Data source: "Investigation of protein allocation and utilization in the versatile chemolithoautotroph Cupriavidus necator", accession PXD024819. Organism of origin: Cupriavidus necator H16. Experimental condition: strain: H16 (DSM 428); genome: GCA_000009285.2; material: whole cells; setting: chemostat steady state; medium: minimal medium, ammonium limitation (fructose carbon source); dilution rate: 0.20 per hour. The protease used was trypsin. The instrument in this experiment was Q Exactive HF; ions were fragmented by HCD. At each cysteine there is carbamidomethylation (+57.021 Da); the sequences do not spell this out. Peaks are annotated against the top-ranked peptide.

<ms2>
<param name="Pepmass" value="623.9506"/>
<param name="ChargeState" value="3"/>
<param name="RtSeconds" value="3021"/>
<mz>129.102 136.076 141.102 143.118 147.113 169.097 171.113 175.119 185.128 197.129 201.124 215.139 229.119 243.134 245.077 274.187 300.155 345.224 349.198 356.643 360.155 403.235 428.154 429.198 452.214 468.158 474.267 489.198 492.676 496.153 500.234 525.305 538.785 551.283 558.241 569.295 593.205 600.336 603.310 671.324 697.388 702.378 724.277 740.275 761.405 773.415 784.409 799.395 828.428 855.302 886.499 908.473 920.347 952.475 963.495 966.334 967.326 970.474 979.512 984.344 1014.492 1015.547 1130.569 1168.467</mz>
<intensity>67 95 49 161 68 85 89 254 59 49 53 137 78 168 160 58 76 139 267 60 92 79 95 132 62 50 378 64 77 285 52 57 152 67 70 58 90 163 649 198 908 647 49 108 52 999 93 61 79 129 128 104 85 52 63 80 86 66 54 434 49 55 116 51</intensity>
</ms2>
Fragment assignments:
175.119	y1
274.187	y2
345.224	y3
474.267	y4
603.310	y5
702.378	y6
773.415	y7
886.499	y8
1015.547	y9
1130.569	y10
496.153	b4
593.205	b5
740.275	b6
855.302	b7
984.344	b8
1168.467	b10
920.347	b8-64
966.334	b8-18
967.326	b8-17
468.158	a4
143.118	internal AV-28
171.113	internal AV
185.128	internal IA
201.124	internal VE-28
215.139	internal EI-28
229.119	internal VE
243.134	internal EI
245.077	internal DE
300.155	internal AVE
360.155	internal PFD
429.198	internal DEIA
489.198	internal PFDE
Leading candidate: M[Oxidation]SM[Oxidation]NPFDEIAVEEAVR
How sure: high
PTMs: oxidation on M1 and oxidation on M3; Share of listed intensity explained: 64%; Bond coverage: 12 of 15; Protein's organism: Cupriavidus necator; Residues whose order the peaks leave open: M1-N4